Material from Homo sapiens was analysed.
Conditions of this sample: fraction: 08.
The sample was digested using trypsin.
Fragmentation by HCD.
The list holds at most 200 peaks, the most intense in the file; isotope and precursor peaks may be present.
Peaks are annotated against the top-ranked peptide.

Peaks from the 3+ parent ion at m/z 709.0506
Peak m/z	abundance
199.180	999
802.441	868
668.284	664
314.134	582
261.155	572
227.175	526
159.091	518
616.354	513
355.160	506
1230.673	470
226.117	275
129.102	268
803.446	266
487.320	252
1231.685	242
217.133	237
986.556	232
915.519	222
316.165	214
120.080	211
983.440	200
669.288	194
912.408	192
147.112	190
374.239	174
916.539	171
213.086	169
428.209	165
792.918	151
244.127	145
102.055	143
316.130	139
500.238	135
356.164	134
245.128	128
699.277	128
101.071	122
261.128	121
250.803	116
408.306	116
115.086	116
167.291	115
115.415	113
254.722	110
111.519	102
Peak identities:
147.112 → y(1)+
261.155 → y(2)+
374.239 → y(3)+
487.320 → y(4)+
616.354 → y(5)+
802.441 → y(6)+
915.519 → y(7)+
986.556 → y(8)+
1230.673 → y(10)+
792.918 → y(13)++
227.175 → b(2)+
129.102 → y(1)-H2O+
244.127 → y(2)-NH3+
199.180 → a(2)+
213.086 → internal PD
217.133 → internal PF-CO
226.117 → internal PQ
245.128 → internal PF
314.134 → internal PDT
316.130 → internal WE
316.165 → internal PFA
355.160 → internal PQE
668.284 → internal PDTPQE
101.071 → immonium Q
102.055 → immonium E
120.080 → immonium F
159.091 → immonium W
356.164 → internal PQE 13C
669.288 → internal PDTPQE 13C
803.446 → y(6)+ 13C
1231.685 → y(10)+ 13C
Matches:
1) ILPDTPQEPFALWEILNK picked at isotope +1 (confidence 90%)
Monoisotopic mass: 2123.1303 Da
Share of listed intensity explained: 84%
Bond coverage: 11 of 17
From protein: Collagen alpha-1(XIV) chain (COL14A1, Q05707)
Protein positions: 1294-1311
Protein's organism: Homo sapiens
Precursor neutral mass: 2124.130 Da (M+1 peak)